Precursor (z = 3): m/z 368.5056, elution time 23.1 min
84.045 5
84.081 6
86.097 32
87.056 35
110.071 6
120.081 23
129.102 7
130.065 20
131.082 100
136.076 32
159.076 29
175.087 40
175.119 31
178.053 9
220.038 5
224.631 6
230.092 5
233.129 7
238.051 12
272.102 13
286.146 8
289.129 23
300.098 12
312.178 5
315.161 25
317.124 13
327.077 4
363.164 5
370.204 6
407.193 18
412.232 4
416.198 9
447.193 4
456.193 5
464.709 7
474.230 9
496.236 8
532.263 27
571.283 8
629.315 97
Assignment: SANW(ox)PYGHR [fairly confident]
Modifications: oxidation on W4 | Calculated mass: 1102.4944 Da | Error: +0.5 ppm | Intensity explained: 62% | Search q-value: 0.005 | Measured neutral mass: 1102.495 Da | Order taken from the database: S1-A2, Y6-G7
Peak assignments:
87.056,imm N
110.071,imm H
131.082,a2
136.076,imm Y
159.076,b2
175.119,y1
289.129,int. NW(ox)-CO
312.178,y2
315.161,y5^2+
317.124,int. NW(ox)
416.198,y6^2+
456.193,b8-H2O^2+
464.709,y7-NH3^2+
532.263,y4
629.315,y5

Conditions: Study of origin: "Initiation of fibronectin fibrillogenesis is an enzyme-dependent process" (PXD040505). The sample analysed here came from Homo sapiens. Enzymatic digestion was performed using trypsin. Fragmentation | HCD.